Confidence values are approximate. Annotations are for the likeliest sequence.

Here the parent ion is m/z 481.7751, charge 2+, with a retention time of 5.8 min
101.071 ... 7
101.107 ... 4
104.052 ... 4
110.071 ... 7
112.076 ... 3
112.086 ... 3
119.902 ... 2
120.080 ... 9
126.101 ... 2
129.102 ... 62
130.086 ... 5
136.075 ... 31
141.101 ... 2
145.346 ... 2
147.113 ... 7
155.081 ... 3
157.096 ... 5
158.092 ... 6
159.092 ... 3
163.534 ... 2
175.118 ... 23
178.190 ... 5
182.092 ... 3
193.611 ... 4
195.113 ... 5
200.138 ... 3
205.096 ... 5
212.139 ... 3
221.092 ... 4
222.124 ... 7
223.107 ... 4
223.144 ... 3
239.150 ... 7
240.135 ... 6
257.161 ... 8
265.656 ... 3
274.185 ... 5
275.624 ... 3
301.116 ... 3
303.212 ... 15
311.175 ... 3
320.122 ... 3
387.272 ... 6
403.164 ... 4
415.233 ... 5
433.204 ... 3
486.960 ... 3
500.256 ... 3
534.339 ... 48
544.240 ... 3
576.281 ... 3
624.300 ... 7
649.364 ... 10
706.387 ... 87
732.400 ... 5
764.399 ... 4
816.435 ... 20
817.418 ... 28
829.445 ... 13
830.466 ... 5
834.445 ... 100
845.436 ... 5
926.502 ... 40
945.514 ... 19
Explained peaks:
175.12 → y1 +R
274.19 → y2 +V
387.27 → y3 +L
534.34 → y4 +F
649.36 → y5 +D
706.39 → y6 +G
834.45 → y7 +Q
257.16 → b2 +KQ
576.28 → b5 +GDF
158.09 → y1-17
816.44 → y7-18
817.42 → y7-17
239.15 → b2-18
240.14 → b2-17
101.11 → a1
301.12 → int. QGD
320.12 → int. GDF
433.20 → int. GDFL
101.07 → Imm-Q
112.09 → Imm-R-17
120.08 → Imm-F
Possible sequences:
#1 KQGDFLVR: 99%
Modifications: none
Formula: C43H71N13O12
Monoisotopic mass: 961.5345 Da
Mass error: +1.2 ppm
Explained intensity: 55%
Bond coverage: 7 of 7
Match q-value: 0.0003
Observed mass: 961.536 Da
Order not fixed by the main ion series: none

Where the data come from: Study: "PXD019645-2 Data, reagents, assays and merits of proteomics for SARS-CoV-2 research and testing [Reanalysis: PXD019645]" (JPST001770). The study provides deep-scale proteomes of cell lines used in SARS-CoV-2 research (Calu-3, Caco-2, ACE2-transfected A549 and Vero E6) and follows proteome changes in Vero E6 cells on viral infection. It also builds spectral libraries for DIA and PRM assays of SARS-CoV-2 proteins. Enzyme: trypsin. Source instrument: Orbitrap Fusion Lumos.